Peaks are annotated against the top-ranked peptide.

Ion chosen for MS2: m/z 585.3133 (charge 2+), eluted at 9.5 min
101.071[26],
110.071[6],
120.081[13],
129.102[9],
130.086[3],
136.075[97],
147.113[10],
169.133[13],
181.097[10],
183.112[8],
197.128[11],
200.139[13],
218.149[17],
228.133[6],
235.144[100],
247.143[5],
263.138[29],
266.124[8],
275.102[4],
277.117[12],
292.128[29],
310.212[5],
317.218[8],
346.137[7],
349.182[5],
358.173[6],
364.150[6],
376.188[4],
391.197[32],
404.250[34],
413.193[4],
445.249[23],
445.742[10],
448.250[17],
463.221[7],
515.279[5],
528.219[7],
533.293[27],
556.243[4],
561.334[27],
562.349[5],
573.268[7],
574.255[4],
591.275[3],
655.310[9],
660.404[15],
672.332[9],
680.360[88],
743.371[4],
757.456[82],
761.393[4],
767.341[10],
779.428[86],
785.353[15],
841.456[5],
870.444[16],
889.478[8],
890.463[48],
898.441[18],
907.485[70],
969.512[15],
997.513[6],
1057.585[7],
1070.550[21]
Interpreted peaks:
147.113 → y_1
218.149 → y_2
317.218 → y_3
404.250 → y_4
533.293 → y_5
680.360 → y_6
779.428 → y_7
907.485 → y_8
1070.550 → y_9
263.138 → b_2
391.197 → b_3
129.102 → y_1-H2O
130.086 → y_1-NH3
200.139 → y_2-H2O
515.279 → y_5-H2O
889.478 → y_8-H2O
890.463 → y_8-NH3
235.144 → a_2
228.133 → internal-QV
247.143 → internal-VF
277.117 → internal-FE
292.128 → internal-YQ
346.137 → internal-FES-H2O
358.173 → internal-VFE-H2O
364.150 → internal-FES
376.188 → internal-VFE
463.221 → internal-VFES
101.071 → immonium Q
120.081 → immonium F
136.075 → immonium Y
Putative peptide: VYQVFESVAK (prob. 0.99)
PTMs: none | Chemical formula: C55H84N12O16 | Calculated mass: 1168.6128 Da | Precursor error: -0.7 ppm | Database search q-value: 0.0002
Apparently also in the isolation window: AGHFDKEIVPVLVSSR (3+, m/z 585.32): b_3 266.124, y_3 349.182, b_4 413.193, y_4 448.250, b_5 528.219, y_5 561.334, y_6 660.404, y_7 757.456, b_7 785.353, b_8 898.441, b_9 997.513

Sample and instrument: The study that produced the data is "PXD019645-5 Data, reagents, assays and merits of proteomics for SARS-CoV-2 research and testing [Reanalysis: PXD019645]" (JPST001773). Deep-scale proteomes of cell line models used in SARS-CoV-2 research (Calu-3, Caco-2, ACE2-transfected A549, Vero E6) and proteome changes upon viral infection of Vero E6 cells, reanalysed here. Cell lysate digested and fractionated offline (about 48 fractions); fractions analysed by LC-MS/MS on an Orbitrap Fusion Lumos, processed with MaxQuant. Enzymatic digestion was performed using trypsin. The peptides were measured on Orbitrap Fusion Lumos.